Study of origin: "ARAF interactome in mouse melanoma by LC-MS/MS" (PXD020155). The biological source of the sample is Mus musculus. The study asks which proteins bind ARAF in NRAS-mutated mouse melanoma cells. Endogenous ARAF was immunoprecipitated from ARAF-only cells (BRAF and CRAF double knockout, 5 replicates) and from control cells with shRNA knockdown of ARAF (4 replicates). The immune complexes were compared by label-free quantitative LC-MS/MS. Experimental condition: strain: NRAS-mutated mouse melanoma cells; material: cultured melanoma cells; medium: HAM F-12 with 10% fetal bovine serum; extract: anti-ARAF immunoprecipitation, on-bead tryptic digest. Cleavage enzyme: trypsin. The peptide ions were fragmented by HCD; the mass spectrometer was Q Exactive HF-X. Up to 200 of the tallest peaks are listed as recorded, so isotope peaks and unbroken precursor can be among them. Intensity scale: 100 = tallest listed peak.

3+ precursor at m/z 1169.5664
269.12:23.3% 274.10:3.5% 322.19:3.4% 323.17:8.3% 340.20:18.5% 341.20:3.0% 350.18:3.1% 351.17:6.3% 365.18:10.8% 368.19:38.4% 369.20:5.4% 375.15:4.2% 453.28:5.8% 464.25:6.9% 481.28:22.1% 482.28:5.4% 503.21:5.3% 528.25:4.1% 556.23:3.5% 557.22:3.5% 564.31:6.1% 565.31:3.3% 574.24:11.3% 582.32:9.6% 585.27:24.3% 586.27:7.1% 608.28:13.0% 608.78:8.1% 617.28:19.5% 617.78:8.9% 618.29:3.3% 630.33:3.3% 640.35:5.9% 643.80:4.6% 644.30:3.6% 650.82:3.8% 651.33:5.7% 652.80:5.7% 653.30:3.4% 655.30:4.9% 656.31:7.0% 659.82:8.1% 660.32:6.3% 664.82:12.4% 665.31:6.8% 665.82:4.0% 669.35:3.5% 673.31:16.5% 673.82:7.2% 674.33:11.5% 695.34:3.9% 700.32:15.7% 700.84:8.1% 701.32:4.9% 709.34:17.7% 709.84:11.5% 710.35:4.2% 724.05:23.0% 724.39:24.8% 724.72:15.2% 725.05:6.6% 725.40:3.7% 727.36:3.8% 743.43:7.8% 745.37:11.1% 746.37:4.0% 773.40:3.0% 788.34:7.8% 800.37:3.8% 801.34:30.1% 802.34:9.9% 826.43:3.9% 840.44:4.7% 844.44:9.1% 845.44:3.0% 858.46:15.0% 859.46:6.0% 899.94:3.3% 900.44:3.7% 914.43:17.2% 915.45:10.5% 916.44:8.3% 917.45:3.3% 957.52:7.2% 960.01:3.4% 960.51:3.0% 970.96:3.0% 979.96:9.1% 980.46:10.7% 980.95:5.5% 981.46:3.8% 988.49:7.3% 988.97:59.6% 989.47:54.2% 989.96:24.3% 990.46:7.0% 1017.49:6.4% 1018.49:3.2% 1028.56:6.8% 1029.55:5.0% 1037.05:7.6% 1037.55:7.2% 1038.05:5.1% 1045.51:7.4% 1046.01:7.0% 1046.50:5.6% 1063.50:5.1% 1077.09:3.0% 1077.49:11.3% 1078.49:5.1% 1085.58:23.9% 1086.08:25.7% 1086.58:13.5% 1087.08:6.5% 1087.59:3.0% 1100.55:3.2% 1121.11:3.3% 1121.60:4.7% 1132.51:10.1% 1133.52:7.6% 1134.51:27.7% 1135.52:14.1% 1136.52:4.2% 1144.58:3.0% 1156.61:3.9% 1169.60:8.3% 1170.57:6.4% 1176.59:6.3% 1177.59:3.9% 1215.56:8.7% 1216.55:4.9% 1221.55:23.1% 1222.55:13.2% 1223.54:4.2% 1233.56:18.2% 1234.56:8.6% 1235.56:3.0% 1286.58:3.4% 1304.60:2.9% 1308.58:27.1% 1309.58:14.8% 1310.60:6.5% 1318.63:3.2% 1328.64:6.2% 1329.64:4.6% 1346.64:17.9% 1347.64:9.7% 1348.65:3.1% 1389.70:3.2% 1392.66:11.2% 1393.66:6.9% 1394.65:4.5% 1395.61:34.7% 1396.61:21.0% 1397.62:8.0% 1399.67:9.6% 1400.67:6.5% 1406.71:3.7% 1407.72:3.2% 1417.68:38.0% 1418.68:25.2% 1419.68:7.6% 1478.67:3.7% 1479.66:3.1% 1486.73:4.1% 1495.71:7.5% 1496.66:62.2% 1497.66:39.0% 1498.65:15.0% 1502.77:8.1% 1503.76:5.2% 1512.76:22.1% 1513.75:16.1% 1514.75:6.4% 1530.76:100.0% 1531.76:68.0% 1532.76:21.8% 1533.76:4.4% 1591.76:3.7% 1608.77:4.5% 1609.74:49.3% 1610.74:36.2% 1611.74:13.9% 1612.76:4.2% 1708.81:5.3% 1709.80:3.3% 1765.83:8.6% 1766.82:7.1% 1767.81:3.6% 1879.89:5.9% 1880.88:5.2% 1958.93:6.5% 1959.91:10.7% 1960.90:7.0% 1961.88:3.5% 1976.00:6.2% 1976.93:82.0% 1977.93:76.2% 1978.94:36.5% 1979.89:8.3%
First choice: SGETQAVDKTDTIAIPNGVITSSSGYITN[Deamidated]GYMSK
Match confidence: confident, 98%
Lower-ranked matches: none close
Calculated monoisotopic mass: 3505.6770 Da | Precursor mass error: +0.1 ppm | Share of listed intensity explained: 74% | Bond coverage: 28 of 33 | Protein match: FMR1-interacting protein NUFIP2 (Nufip2, Q5F2E7) | Taxon: Mus musculus | Measured neutral mass: 3505.677 Da | Order not shown by the fragments: S1-E3, T28-N29, M32-K34
Marked peaks: 1530.76: b15+; 1976.93: y19+; 1977.93: y19+ isotope; 1531.76: b15+ isotope; 1496.66: y14+; 988.97: y19++; 989.47: y19++ isotope; 1609.74: y15+; 1497.66: y14+ isotope; 368.19: internal PNGV; 1417.68: b14+; 1978.94: y19+ 2nd isotope; 1610.74: y15+ isotope; 1395.61: y13+; 801.34: y7+; 1134.51: y10+; 1308.58: y12+; 1418.68: b14+ isotope; 585.27: y5+; 989.96: y19++ 2nd isotope; 269.12: internal PNG; 1221.55: y11+; 1512.76: b15-H2O+; 481.28: internal PNGVI; 1532.76: b15+ 2nd isotope; 1396.61: y13+ isotope; 617.28: b12++; 1233.56: b12+; 1346.64: b13+; 709.34: b14++; 914.43: y8+; 673.31: b7+; 1513.75: b15-H2O+ isotope; 1498.65: y14+ 2nd isotope; 1309.58: y12+ isotope; 1135.52: y10+ isotope; 1611.74: y15+ 2nd isotope; 1222.55: y11+ isotope; 608.28: b12-H2O++; 664.82: b13-H2O++; 674.33: b13++ isotope; 709.84: b14++ isotope; 574.24: b6+; 1077.49: y9+; 365.18: y3+; 980.46: y19-H2O++ isotope; 1959.91: y19-NH3+; 1132.51: b11+; 802.34: y7+ isotope; 1347.64: b13+ isotope; 582.32: internal PNGVIT; 1399.67: b14-H2O+; 979.96: y19-H2O++; 617.78: b12++ isotope; 1215.56: b12-H2O+; 1765.83: y17+; 1234.56: b12+ isotope; 916.44: b9+; 608.78: b12-H2O++ isotope; 700.84: b14-NH3++; 1502.77: a15+; 1397.62: y13+ 2nd isotope; 788.34: b8+; 1133.52: b11+ isotope; 1419.68: b14+ 2nd isotope; 1045.51: y20++; 673.82: b13++; 1766.82: y17+ isotope; 586.27: y5+ isotope; 1960.90: y19-NH3+ isotope; 990.46: y19++ 3rd isotope; 1046.01: y20++ isotope; 1400.67: b14-H2O+ isotope; 1958.93: y19-H2O+; 1514.75: b15-H2O+ 2nd isotope; 1017.49: b10+; 1328.64: b13-H2O+; 1879.89: y18+; 980.95: y19-H2O++ 2nd isotope; 369.20: internal PNGV isotope; 482.28: internal PNGVI isotope; 503.21: b5+; 1708.81: y16+; 1503.76: a15+ isotope; 1078.49: y9+ isotope; 1216.55: b12-H2O+ isotope; 655.30: b7-H2O+; 1329.64: b13-H2O+ isotope; 1533.76: b15+ 3rd isotope; 710.35: b14++ 2nd isotope; 1136.52: y10+ 2nd isotope; 375.15: b4+; 1223.54: y11+ 2nd isotope; 1612.76: y15+ 3rd isotope; 528.25: y4+; 981.46: y19-H2O++ 3rd isotope; 900.44: b18++ isotope; 1767.81: y17+ 2nd isotope; 556.23: b6-H2O+; 274.10: b3+; 557.22: b6-NH3+; 1709.80: y16+ isotope; 618.29: b12++ 2nd isotope; 917.45: b9+ isotope; 899.94: b18++; 1018.49: b10+ isotope; 1348.65: b13+ 2nd isotope; 1235.56: b12+ 2nd isotope